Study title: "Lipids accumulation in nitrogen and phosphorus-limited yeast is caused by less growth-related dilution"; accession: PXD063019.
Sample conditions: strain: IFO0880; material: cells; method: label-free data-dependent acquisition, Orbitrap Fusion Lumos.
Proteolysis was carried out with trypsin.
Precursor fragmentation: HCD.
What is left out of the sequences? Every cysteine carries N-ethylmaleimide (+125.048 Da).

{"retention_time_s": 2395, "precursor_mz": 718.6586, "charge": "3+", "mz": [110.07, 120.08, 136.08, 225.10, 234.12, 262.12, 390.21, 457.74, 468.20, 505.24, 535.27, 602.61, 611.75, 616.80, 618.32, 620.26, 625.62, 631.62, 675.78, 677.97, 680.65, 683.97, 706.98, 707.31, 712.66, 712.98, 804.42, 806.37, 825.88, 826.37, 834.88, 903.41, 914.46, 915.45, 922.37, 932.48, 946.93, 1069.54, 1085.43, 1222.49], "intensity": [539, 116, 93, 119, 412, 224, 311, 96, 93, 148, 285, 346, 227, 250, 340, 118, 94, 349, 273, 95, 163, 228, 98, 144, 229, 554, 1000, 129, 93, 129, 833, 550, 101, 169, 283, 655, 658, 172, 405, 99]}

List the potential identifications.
{"NFSHGSYEYHQSVIDNTR": "secure"}

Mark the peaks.
y3 = 390.21; y4 = 505.24; y5 = 618.32; y7 = 804.42; y8 = 932.48; y9 = 1069.54; y9^2 = 535.27; y10^2 = 616.80; y13^2 = 806.37; y14^2 = 834.88; y15^2 = 903.41; y15^3 = 602.61; y16^2 = 946.93; y16^3 = 631.62; y17^3 = 680.65; b2 = 262.12; b8 = 922.37; b9 = 1085.43; b10 = 1222.49; b10^2 = 611.75; b11^2 = 675.78; y8-H2O = 914.46; y8-NH3 = 915.45; y8-H2O^2 = 457.74; y14-H2O^2 = 825.88; y14-NH3^2 = 826.37; b4-H2O = 468.20; a2 = 234.12; parent-H2O^3 = 712.66; parent-NH3^3 = 712.98; internal SH = 225.10; imm(H) = 110.07; imm(F) = 120.08; imm(Y) = 136.08